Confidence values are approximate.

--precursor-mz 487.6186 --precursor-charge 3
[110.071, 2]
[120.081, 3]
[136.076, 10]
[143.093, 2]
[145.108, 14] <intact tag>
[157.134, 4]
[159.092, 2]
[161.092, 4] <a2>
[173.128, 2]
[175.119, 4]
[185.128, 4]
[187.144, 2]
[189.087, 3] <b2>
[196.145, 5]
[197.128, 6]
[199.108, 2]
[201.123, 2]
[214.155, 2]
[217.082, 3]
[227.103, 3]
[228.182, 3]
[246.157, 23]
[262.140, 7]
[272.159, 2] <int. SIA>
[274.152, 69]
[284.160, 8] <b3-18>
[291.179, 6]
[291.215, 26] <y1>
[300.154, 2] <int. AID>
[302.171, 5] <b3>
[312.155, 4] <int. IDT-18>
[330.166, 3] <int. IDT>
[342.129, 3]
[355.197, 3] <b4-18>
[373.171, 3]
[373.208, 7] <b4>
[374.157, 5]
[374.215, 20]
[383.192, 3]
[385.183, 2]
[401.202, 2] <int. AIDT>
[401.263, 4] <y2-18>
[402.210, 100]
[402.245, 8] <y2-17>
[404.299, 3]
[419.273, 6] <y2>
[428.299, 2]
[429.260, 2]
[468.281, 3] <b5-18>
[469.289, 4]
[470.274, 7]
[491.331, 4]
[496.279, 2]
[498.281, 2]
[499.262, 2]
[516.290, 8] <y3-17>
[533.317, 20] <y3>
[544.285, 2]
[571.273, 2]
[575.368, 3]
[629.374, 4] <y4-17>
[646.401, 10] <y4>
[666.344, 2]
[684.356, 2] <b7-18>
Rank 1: TSIAIDTIINQK[iTRAQ4plex]
Reliability: confident, 99%
Modifications: an iTRAQ 4-plex tag on K12
Formula: C61[13C]3H113N16[15N]O21
Monoisotopic mass: 1459.8368 Da
Precursor error: -1.9 ppm
From protein: ATP synthase F(1) complex subunit alpha, mitochondrial (Atp5f1a, Q03265)
Position in protein: 219-230
Organism: Mus musculus
Measured neutral mass: 1459.834 Da
Residues whose order the peaks leave open: T1-S2, I5-I8

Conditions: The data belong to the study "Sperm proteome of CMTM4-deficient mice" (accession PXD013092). The biological material was derived from Mus musculus. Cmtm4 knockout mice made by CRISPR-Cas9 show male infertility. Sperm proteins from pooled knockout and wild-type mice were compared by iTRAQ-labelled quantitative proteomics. Sample details: material: sperm; itraq mix: Cmtm4 knockout and wild type. Protease used: trypsin. Spectra from Q Exactive.